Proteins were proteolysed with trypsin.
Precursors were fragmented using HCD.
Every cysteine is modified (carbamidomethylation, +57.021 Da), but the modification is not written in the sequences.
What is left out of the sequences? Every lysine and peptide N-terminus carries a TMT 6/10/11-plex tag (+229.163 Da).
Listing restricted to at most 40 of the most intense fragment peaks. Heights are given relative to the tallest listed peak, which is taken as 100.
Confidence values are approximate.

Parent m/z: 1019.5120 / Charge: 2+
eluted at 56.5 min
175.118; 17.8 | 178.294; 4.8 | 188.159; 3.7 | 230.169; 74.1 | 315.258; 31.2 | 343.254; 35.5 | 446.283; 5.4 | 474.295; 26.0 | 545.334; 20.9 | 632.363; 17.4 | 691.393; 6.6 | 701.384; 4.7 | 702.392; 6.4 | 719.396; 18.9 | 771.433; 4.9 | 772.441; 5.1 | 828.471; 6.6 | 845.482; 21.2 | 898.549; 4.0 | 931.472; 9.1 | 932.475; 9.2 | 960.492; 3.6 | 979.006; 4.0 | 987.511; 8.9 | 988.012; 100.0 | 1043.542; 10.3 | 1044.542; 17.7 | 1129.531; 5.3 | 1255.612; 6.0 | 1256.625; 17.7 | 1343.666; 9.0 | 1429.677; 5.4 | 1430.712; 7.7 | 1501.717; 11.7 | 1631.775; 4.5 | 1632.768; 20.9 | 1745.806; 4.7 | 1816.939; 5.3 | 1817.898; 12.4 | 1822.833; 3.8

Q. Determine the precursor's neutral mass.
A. Subtract 1.00728 from the m/z and multiply the result by 2: 2037.009 Da.

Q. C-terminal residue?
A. R, arginine.

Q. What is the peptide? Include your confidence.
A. IMASSPDM[Oxidation]DQATVSALR
Match confidence: 99%
Next best: none in contention

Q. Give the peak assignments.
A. y1 175.118, y8 845.482, b1 343.254, b2 474.295, b3 545.334, b4 632.363, b5 719.396, b7 931.472, y10-CH4SO 1043.542, y16-CH4SO 1631.775, b5-H2O 701.384, b12-CH4SO 1429.677, a1 315.258, parent-CH4SO 2+ 987.511, tag ion 230.169, b7 iso1 932.475

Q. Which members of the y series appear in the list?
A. y1 and y8.